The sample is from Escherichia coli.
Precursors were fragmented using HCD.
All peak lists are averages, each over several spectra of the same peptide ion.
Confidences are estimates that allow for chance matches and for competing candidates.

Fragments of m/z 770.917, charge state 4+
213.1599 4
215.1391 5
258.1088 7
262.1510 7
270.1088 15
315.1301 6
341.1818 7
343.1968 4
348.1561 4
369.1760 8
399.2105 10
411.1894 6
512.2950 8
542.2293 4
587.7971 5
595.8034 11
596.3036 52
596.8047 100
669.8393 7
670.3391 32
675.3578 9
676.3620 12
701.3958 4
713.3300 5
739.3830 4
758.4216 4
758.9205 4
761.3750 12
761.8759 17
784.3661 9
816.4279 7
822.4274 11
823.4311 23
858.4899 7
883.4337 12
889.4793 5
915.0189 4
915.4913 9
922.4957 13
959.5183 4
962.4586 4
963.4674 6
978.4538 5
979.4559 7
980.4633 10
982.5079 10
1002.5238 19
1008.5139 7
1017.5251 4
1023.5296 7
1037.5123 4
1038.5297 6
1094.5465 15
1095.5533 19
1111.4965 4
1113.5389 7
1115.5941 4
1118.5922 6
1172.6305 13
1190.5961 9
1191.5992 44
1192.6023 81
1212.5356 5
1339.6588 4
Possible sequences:
1) TVNGLEPVQQGEITVDGIVVNDKKTDLAK, probability 60%
Fragment matches: 596.3036: b6-H2O+; 758.4216: y14++; 758.9205: y14++ isotope; 858.4899: y16++; 915.0189: y17++